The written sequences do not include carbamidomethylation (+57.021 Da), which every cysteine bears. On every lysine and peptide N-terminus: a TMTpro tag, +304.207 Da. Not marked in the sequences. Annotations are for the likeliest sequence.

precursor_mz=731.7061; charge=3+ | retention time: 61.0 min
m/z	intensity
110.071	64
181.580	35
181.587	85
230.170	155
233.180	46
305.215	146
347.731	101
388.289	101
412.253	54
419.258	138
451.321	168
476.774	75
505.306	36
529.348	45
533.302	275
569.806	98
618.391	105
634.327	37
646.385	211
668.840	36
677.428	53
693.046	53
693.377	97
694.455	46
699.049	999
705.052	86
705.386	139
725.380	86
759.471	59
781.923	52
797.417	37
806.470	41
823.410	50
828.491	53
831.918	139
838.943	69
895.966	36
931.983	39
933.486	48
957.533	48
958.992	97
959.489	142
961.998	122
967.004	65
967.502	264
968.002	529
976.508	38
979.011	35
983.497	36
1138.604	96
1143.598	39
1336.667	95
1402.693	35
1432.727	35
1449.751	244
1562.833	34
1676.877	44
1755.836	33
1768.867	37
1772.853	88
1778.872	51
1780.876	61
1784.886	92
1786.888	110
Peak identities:
m/z 451.321: y1
m/z 694.455: y3
m/z 347.731: y3 2+
m/z 412.253: y4 2+
m/z 476.774: y5 2+
m/z 1138.604: y7
m/z 569.806: y7 2+
m/z 634.327: y8 2+
m/z 419.258: b1
m/z 533.302: b2
m/z 646.385: b3
m/z 759.471: b4
m/z 677.428: y3-NH3
m/z 806.470: y4-NH3
m/z 1336.667: y9-H3PO4
m/z 668.840: y9-H3PO4 2+
m/z 1449.751: y10-H3PO4
m/z 725.380: y10-H3PO4 2+
m/z 1562.833: y11-H3PO4
m/z 781.923: y11-H3PO4 2+
m/z 1676.877: y12-H3PO4
m/z 838.943: y12-H3PO4 2+
m/z 828.491: b5-H3PO4
m/z 957.533: b6-H3PO4
m/z 1143.598: b8-H3PO4
m/z 505.306: a2
m/z 618.391: a3
m/z 699.049: prec-H3PO4 3+
m/z 305.215: tag ion
Putative IDs:
* NNIIS[Phospho]EGEEESRK, confident, 99%
Molecular formula: C76[13C]14H152N21[15N]4O35P | Bond coverage: 10 of 12 | Observed mass: 2192.096 Da

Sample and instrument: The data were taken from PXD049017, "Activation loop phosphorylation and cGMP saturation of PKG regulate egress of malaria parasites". Organism(s): Plasmodium falciparum 3D7. Conditions of this sample: strain: 3D7; material: schizonts; treatment: compound 2 for 2 h then washout for 15 min; extract: phosphopeptides (SMOAC TiO2 and Fe-NTA), high pH reversed-phase fraction; tmt mix: PKG-GFP control, pkg T695A and pkg T695E lines (rapamycin treated), 3 biological x 2 technical replicates; fraction: 4. The digestion used trypsin. The instrument was Orbitrap Eclipse, and the fragmentation method was HCD.